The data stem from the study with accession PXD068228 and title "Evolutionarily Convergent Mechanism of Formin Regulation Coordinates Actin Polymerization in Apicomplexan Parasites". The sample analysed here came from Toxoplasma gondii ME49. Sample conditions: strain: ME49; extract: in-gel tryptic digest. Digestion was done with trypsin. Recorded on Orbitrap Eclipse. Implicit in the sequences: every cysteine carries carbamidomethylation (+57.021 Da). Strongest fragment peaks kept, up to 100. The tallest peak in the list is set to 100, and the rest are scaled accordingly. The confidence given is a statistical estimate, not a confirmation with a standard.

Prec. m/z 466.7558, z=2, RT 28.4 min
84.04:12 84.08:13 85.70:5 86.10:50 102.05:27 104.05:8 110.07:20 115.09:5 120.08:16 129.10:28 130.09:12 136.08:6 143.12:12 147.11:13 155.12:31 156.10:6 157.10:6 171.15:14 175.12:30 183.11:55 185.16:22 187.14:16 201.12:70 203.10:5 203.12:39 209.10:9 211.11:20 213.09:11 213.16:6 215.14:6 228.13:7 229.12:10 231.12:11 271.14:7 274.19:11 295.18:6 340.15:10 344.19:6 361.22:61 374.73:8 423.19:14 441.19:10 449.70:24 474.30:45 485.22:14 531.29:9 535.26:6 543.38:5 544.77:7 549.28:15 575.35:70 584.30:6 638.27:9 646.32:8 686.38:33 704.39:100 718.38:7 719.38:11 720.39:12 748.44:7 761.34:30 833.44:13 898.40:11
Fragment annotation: y1 +R (175.12); y2 +V (274.19); y3 +S (361.22); y4 +L (474.30); y5 +T (575.35); y6 +E (704.39); b2 +EV (229.12); y3-NH3 (344.19); y6-H2O (686.38); b2-H2O (211.11); b3-H2O (340.15); b4-H2O (441.19); a1 (102.05); a2 (201.12); internal TL-CO (187.14); internal TL (215.14); immonium E-H2O (84.04); immonium L/I (86.10)
Putative IDs:
1. EVETLSVR [99%]
PTMs: none; Precursor mass error: -0.4 ppm; Explained intensity: 50%; Backbone bonds with an ion: 6 of 7; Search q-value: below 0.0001; Protein: Transmembrane protein (TGME49_213067, S8F5T5); Organism: Toxoplasma gondii; Observed mass: 931.497 Da
Probably mixed in: VMVVAHDDNIER/3 at m/z 466.57, with b2 (231.12); y4 (531.29); y5 (646.32); y6 (761.34); y7 (898.40)